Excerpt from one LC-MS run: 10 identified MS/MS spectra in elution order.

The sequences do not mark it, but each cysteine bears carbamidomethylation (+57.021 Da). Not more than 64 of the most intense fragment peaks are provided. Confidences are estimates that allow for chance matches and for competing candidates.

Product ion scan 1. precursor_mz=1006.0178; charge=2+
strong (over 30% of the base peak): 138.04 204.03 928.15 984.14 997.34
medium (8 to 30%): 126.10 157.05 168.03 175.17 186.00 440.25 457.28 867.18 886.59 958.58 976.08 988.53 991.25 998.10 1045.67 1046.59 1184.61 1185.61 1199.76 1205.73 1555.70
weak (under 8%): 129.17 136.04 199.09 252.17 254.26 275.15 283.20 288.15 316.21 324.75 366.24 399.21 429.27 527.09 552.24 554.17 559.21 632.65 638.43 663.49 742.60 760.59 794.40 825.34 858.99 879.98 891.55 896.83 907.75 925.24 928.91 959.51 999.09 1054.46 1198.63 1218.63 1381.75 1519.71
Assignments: 175.17 [y1 +R], 457.28 [y4 +PGQ], 928.15 [y19²⁺], 254.26 [b2 +RP], 794.40 [b8], 891.55 [b9 +P], 157.05 [y1-H2O], 440.25 [y4-NH3], 129.17 [a1], 997.34 [precursor-H2O²⁺]
Hits:
- RPPGPTTSPTSTSLSSPGQR (prob. 0.90)
Bonds covered: 6 of 19 | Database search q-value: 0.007

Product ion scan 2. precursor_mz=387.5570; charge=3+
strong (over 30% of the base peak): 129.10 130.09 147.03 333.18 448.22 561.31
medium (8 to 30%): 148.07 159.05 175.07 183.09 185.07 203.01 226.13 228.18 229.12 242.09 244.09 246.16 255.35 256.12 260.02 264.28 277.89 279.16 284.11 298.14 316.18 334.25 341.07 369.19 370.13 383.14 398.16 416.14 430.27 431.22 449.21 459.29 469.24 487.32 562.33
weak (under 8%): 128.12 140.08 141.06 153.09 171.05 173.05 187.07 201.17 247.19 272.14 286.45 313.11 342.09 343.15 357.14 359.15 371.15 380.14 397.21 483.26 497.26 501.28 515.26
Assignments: 147.03 [y1 +K], 246.16 [y2 +V], 333.18 [y3 +S], 448.22 [y4 +D], 561.31 [y5 +I], 501.28 [b5], 129.10 [y1-H2O], 228.18 [y2-H2O], 229.12 [y2-NH3], 316.18 [y3-NH3], 397.21 [b4-NH3], 483.26 [b5-H2O], 242.09 [b2 or b5-H2O²⁺], 449.21 [y4+i], 562.33 [y5+i]
Hits:
- IKDGSVIDSVK (prob. 0.99)
Bonds covered: 6 of 10 | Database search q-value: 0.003

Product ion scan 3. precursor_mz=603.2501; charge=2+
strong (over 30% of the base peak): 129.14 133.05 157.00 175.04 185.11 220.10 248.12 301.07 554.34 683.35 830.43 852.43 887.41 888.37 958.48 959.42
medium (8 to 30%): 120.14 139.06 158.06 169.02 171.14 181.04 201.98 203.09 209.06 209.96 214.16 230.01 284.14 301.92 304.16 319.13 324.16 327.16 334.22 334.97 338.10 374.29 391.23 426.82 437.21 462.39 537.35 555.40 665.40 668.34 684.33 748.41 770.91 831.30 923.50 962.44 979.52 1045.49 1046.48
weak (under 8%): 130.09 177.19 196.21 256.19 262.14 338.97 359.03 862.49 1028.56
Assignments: 175.04 [y1 +R], 304.16 [y2 +E], 391.23 [y3 +S], 554.34 [y4 +Y], 683.35 [y5 +E], 830.43 [y6 +F], 887.41 [y7 +G], 958.48 [y8 +A], 1045.49 [y9 +S], 248.12 [b2 +CS], 319.13 [b3 +A], 374.29 [y3-NH3], 537.35 [y4-NH3], 1028.56 [y9-NH3], 230.01 [b2-H2O], 301.07 [b3-H2O], 133.05 [a1], 220.10 [a2], 120.14 [immonium F], 555.40 [y4+i], 684.33 [y5+i], 831.30 [y6+i], 888.37 [y7+i], 959.42 [y8+i], 1046.48 [y9+i]
Hits:
- CSAGFEYSER (prob. 0.99)
Bonds covered: 9 of 9 | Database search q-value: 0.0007

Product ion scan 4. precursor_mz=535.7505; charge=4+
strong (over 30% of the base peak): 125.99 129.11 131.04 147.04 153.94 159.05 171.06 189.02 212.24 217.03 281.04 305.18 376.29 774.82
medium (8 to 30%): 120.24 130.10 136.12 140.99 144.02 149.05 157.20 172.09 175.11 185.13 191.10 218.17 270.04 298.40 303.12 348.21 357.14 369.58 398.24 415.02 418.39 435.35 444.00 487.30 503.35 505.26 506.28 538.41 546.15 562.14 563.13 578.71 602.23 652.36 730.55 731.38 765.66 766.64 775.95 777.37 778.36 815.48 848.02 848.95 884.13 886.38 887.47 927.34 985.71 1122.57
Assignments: 147.04 [y1 +K], 218.17 [y2 +A], 305.18 [y3 +S], 376.29 [y4 +A], 505.26 [y5 +E], 652.36 [y6 +F], 815.48 [y7 +Y], 886.38 [y8 +A], 1122.57 [y10 +HV], 774.82 [y14²⁺], 848.02 [y15²⁺ +F], 217.03 [b2 +SE], 578.71 [b11²⁺], 129.11 [y1-H2O], 487.30 [y5-H2O], 270.04 [b3-H2O], 357.14 [b4-H2O], 189.02 [a2], 136.12 [immonium Y]
Hits:
- SEASAFSNSHHVAYFEASAK (prob. 0.99)
Bonds covered: 13 of 19 | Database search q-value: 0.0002 | Source protein: RAS related (RRAS, A0A8D0Q972) | Taxon: Sus scrofa

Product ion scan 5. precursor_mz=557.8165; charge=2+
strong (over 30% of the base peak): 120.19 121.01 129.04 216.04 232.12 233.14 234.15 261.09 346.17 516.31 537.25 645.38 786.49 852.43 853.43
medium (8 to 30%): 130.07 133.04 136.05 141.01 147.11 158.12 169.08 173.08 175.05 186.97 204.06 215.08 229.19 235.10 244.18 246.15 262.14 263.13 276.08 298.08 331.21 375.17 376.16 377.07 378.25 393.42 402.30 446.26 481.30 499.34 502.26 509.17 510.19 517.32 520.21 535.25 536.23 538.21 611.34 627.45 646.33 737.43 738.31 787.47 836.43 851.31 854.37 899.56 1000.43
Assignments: 175.05 [y1 +R], 262.14 [y2 +S], 446.26 [y4 +LA], 786.49 [y8], 899.56 [y9 +L], 216.04 [b2 +SQ], 853.43 [b9], 836.43 [b9-NH3], 787.47 [y8+i], 854.37 [b9+i]
Hits:
- SQLPAATLASR (prob. 0.90)
Bonds covered: 5 of 10 | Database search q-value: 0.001

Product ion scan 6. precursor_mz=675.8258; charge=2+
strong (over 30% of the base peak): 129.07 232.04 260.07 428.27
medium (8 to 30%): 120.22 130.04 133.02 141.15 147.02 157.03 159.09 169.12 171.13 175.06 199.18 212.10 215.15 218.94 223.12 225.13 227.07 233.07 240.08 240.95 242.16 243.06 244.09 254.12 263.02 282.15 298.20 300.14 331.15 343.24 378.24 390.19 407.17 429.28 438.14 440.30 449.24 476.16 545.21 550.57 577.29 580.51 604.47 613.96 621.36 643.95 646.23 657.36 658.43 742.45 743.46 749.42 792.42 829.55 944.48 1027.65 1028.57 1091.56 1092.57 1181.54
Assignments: 147.02 [y1 +K], 331.15 [y3 +AL], 428.27 [y4 +P], 343.24 [y7²⁺ +GSI], 742.45 [y8 +G], 829.55 [y9 +S], 944.48 [y10 +D], 1091.56 [y11 +M(ox)], 260.07 [b2 +CV], 407.17 [b3 +M(ox)], 129.07 [y1-H2O], 133.02 [a1], 232.04 [a2], 242.16 [y2-H2O or b2-H2O], 429.28 [y4+i], 743.46 [y8+i], 1092.57 [y11+i]
Hits:
- CVM(ox)DSGGSIPALK (prob. 0.99)
Bonds covered: 8 of 12 | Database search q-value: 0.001

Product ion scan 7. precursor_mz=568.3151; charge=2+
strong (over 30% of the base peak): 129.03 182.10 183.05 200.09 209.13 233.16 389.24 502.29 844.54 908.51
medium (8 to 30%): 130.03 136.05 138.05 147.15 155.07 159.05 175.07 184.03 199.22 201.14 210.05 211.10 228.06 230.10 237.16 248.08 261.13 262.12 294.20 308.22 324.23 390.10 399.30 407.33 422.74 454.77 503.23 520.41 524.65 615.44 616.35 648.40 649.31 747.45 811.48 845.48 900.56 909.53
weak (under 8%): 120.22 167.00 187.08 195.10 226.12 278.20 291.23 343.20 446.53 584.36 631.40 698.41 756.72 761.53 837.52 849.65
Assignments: 147.15 [y1 +K], 294.20 [y2 +M(ox)], 407.33 [y3 +I], 520.41 [y4 +I], 648.40 [y5 +Q], 811.48 [y6 +Y], 908.51 [y7 +P], 454.77 [y7²⁺], 228.06 [b2 +QV], 129.03 [y1-H2O], 389.24 [y3-H2O], 631.40 [y5-NH3], 308.22 [b3-NH3], 200.09 [a2], 136.05 [immonium Y], 390.10 [y3-H2O+i], 649.31 [y5+i], 909.53 [y7+i]
Hits:
- QVPYQIIM(ox)K (prob. 0.99)
Bonds covered: 7 of 8 | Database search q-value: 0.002 | Source protein: Di-N-acetylchitobiase (CTBS, F1SAG3) | Taxon: Sus scrofa

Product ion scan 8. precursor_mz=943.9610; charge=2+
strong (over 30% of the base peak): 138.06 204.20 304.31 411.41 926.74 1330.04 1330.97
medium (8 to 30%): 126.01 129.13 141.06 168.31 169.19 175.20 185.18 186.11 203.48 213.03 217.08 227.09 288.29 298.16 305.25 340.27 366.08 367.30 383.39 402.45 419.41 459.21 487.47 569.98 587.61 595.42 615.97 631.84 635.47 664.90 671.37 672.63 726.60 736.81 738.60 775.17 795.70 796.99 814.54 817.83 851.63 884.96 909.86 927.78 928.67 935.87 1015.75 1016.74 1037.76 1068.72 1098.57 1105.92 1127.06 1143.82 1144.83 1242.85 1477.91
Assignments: 175.20 [y1 +R], 304.31 [y2 +E], 419.41 [y3 +D], 1015.75 [y8], 1143.82 [y9 +Q], 1242.85 [y10 +V], 1330.04 [y11 +S], 795.70 [y13²⁺ +LF], 169.19 [b2 +AP], 298.16 [b3 +E], 411.41 [b4 +L], 726.60 [b7-H2O], 141.06 [a2], 383.39 [a4], 1144.83 [y9+i]
Hits:
- APELFSVQSHCVIDER (prob. 0.99)
Bonds covered: 10 of 15 | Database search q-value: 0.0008

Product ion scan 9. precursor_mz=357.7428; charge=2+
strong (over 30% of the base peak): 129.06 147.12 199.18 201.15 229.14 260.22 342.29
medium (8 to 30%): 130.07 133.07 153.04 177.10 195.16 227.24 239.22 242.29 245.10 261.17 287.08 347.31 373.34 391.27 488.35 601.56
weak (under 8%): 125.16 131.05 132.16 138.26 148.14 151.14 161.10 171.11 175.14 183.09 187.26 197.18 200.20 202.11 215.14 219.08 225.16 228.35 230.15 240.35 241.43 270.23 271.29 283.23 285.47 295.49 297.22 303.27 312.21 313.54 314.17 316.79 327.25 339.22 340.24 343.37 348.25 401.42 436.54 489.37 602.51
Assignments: 245.10 [y2 +LL], 201.15 [b2 +TV], 314.17 [b3 +L], 227.24 [y2-H2O], 183.09 [b2-H2O]
Hits:
- TVLVGLL (prob. 0.85)
Bonds covered: 3 of 6 | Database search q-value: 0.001

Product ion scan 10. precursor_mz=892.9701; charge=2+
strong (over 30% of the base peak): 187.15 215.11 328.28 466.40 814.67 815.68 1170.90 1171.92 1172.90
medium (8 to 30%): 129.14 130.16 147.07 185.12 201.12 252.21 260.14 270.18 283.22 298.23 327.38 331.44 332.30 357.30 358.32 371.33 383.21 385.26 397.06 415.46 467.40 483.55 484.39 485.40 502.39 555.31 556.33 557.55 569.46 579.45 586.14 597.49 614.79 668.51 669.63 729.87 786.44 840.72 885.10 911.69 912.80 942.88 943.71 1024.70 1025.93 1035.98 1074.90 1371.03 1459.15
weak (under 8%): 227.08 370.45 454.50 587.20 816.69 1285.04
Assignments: 147.07 [y1 +K], 260.14 [y2 +I], 331.44 [y3 +A], 557.55 [y5 +PE], 814.67 [y7 +PC], 942.88 [y8 +K], 1170.90 [y10 +PM], 586.14 [y10²⁺], 1371.03 [y12 +SL], 729.87 [y13²⁺ +S], 215.11 [b2 +DV], 328.28 [b3 +L], 415.46 [b4 +S], 502.39 [b5 +S], 129.14 [y1-H2O], 484.39 [b5-H2O], 597.49 [b6-H2O], 187.15 [a2], 485.40 [b5-H2O+i], 815.68 [y7+i], 943.71 [y8+i]
Hits:
- DVLSSLPMKPCPEAIK (prob. 0.99)
Bonds covered: 11 of 15 | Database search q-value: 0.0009

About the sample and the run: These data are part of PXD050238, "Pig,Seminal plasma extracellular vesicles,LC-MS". Sample: Sus scrofa domesticus. Peptides were generated by digestion with trypsin. MS2 spectra: HCD, acquired on Orbitrap Fusion. Expect fragment mass errors of up to 0.5 m/z.